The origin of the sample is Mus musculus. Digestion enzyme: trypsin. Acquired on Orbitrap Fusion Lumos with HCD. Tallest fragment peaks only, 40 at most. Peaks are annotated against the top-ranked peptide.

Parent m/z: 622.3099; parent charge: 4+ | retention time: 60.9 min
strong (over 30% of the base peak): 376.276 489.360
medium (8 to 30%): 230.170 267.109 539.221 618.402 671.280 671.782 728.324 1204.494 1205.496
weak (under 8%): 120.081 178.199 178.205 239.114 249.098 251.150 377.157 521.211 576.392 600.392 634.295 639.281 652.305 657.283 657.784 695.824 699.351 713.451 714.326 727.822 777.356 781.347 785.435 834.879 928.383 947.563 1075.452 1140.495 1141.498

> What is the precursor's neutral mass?
Mass (neutral) 2485.210 Da, computed as (m/z − 1.00728) × 4.

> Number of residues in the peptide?
The peptide is 19 residues long.

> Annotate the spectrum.
  376.276 y1
  489.360 y2
  618.402 y3
  267.109 b2
  539.221 b5
  652.305 b6
  781.347 b7
  928.383 b8
  1075.452 b9
  1204.494 b10
  671.280 b11++
  727.822 b12++
  777.356 b13++
  600.392 y3-H2O
  249.098 b2-H2O
  377.157 b3-H2O
  521.211 b5-H2O
  634.295 b6-H2O
  1140.495 b10-CH4SO
  239.114 a2
  251.150 internal-HL
  120.081 immonium F
  230.170 tag ion
  671.782 b11++ isotope
  728.324 b12++ isotope
  1141.498 b10-CH4SO isotope
  1205.496 b10 isotope

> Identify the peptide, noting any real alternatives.
1. HEQGSIEM[Oxidation]FEHLVNSNELK[TMT6plex] (confidence 99%)

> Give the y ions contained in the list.
y1, y2 and y3.